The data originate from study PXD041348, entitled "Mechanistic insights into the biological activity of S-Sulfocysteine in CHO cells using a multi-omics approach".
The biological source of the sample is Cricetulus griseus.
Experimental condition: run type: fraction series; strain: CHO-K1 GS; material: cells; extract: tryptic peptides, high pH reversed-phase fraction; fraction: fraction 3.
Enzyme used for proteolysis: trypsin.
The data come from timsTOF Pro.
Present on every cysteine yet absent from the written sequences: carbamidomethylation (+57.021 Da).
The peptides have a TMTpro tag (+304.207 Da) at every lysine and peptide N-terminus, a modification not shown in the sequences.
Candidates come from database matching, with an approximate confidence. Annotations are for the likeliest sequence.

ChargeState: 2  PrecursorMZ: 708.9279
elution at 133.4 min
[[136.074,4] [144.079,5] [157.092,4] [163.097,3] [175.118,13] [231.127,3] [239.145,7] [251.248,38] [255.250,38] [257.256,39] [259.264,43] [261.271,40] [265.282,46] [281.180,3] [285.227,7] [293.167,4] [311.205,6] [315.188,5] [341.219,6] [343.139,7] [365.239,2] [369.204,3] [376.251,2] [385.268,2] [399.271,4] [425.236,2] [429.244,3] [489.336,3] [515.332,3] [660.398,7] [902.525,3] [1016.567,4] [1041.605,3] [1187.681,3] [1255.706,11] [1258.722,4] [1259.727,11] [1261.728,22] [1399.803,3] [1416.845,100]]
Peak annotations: y1 +R 175.118, y4 +NIL 515.332, y9 1041.605, b1 +A 376.251, b2 +L 489.336, b4 +NG 660.398, b6 +LE 902.525, b7 +N 1016.567, precursor 1416.845
Possible sequences:
1. ALNGLENILR - 80%